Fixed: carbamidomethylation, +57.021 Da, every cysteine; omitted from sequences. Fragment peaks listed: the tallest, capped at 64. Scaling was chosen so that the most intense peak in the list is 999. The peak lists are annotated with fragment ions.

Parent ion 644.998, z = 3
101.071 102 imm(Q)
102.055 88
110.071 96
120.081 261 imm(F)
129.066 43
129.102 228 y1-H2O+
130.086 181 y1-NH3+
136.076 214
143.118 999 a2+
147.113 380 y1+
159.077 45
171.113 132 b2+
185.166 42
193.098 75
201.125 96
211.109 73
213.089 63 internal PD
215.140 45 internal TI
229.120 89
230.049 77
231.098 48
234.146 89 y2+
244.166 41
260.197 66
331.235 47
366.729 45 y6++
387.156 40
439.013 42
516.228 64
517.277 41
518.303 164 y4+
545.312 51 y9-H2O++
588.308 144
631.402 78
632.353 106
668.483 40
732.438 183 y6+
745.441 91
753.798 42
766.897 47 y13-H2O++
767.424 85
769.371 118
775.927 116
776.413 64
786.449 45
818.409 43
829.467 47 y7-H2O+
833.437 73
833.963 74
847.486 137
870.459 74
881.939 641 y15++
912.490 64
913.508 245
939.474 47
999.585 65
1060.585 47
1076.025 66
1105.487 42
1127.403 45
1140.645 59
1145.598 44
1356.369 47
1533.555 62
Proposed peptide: GIPDDRDGLFDTIQRSK - 0.90
Mods: none
Elemental formula: C82H133N25O29
Calculated monoisotopic mass: 1931.9701 Da
Cleavages seen: 5 of 16
Observed mass: 1931.972 Da

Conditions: The sample originates from Homo sapiens. Protease: trypsin. Ion dissociation was performed by HCD.